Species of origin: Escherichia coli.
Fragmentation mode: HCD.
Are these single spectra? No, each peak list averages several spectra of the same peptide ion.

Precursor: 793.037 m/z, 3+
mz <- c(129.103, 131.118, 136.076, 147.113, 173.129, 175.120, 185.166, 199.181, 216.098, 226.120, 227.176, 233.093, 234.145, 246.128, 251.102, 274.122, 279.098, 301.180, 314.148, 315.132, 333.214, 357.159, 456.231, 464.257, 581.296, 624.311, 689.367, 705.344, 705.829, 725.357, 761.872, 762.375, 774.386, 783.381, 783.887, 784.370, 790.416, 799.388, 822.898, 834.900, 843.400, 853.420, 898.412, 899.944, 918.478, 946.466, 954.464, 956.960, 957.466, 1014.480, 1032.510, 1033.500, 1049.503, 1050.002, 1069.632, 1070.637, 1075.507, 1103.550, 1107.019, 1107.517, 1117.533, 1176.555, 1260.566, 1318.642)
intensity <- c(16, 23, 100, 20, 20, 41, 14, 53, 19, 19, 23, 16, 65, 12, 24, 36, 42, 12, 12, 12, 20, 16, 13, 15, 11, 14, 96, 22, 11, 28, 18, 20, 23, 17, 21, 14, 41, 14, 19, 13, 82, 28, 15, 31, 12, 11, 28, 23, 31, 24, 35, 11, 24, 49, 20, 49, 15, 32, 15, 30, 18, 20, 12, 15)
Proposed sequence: LC(cam)LSGSN(deam)PSGNITETVEEHFGK, 85%
Chemical formula: C100H157N27O38S | Calculated mass: 2376.0904 Da | Intensity explained: 10% | Bond coverage: 6 of 21 | Species: Escherichia coli
Peaks accounted for: {"147.113": "y1", "946.466": "y8", "1075.507": "y9", "1176.555": "y10", "822.898": "y15^2+", "274.122": "b2", "129.103": "y1-H2O", "456.231": "b4-H2O", "246.128": "a2"}